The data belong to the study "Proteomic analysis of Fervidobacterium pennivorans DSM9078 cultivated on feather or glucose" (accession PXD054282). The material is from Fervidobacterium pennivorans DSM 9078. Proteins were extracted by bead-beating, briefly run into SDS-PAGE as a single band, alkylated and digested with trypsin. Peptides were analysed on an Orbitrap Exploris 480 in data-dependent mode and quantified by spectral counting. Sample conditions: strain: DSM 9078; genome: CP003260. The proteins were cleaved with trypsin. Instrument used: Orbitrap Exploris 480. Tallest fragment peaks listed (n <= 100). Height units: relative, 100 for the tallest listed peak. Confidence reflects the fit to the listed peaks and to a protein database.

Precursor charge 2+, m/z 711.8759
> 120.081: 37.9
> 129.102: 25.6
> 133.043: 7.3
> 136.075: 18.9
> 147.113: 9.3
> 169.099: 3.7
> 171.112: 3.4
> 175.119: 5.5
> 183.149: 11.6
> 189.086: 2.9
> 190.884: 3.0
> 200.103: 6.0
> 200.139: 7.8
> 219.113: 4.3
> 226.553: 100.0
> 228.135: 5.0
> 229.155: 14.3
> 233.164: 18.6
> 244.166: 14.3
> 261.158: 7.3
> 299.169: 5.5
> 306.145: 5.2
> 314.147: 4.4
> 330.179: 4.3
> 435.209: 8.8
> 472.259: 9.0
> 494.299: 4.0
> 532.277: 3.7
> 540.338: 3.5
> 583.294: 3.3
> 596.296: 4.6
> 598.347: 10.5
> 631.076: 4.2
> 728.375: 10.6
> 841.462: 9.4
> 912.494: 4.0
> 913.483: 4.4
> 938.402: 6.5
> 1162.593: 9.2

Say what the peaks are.
147.113 = y1, 244.166 = y2, 472.259 = y4, 728.375 = y7, 841.462 = y8, 912.494 = y9, 1162.593 = y11, 261.158 = b2, 129.102 = y1-H2O, 583.294 = y5-NH3, 330.179 = b3-H2O, 233.164 = a2, 120.081 = immonium F, 136.075 = immonium Y

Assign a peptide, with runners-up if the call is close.
FLSYALGAQPMPK
Probability: 99%
Other possibilities: n/a